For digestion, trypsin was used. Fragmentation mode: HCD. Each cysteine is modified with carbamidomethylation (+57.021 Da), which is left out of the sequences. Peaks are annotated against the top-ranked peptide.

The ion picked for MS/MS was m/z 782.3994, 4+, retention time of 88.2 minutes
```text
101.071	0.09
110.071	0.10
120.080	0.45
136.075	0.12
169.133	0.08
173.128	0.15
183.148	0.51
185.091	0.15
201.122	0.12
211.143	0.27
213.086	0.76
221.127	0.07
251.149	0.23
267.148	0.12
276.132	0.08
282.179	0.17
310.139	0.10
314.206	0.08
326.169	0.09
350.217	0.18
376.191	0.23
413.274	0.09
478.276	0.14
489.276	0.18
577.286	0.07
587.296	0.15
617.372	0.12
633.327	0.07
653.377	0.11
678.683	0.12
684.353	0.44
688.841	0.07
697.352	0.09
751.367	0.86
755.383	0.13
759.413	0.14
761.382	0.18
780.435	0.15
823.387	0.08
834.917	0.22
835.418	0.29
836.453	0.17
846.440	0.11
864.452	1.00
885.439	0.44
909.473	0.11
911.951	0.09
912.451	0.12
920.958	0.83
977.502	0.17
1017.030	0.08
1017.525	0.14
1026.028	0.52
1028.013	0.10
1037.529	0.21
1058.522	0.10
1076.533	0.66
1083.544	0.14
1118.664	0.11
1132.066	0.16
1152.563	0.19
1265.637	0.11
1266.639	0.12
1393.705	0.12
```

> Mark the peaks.
- 864.452: b8
- 751.367: b7
- 920.958: y15^2
- 213.086: internal-PD
- 1076.533: b10
- 1026.028: y17^2
- 183.148: internal-LP-CO
- 120.080: immonium F
- 885.439: y14^2
- 684.353: y17^3
- 835.418: y13^2 13C
- 211.143: internal-LP
- 376.191: y3
- 251.149: b2
- 834.917: y13^2
- 1037.529: y8
- 1152.563: y9
- 350.217: b3
- 761.382: y12^2
- 489.276: y4
- 836.453: a8
- 282.179: internal-PIA
- 977.502: y16^2
- 1132.066: y19^2
- 587.296: b11^2
- 185.091: internal-PD-CO
- 780.435: y6
- 478.276: b4
- 1017.525: y17-NH3^2
- 1083.544: y18^2
- 136.075: immonium Y
- 912.451: y15-NH3^2
- 1266.639: y10 13C
- 1393.705: y11
- 617.372: y5
- 1265.637: y10
- 909.473: y7
- 846.440: b8-H2O
- 310.139: internal-PDP
- 110.071: immonium H
- 1058.522: b10-H2O
- 101.071: immonium Q
- 911.951: y15-H2O^2
- 326.169: internal-DLP
- 697.352: y11^2
- 276.132: internal-FQ
- 1017.030: y17-H2O^2
- 633.327: y10^2
- 688.841: y11-NH3^2

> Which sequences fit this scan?
IHVQGTDLPDPIATFQQLDQEYKINSR [99%]

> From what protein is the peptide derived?
Probable ATP-dependent RNA helicase DDX52 (DDX52, Q9Y2R4), residues 149 to 175.

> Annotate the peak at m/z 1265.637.
The ion y10 gives the peak at m/z 1265.637; it corresponds to the last 10 residues (LDQEYKINSR), charge 1+.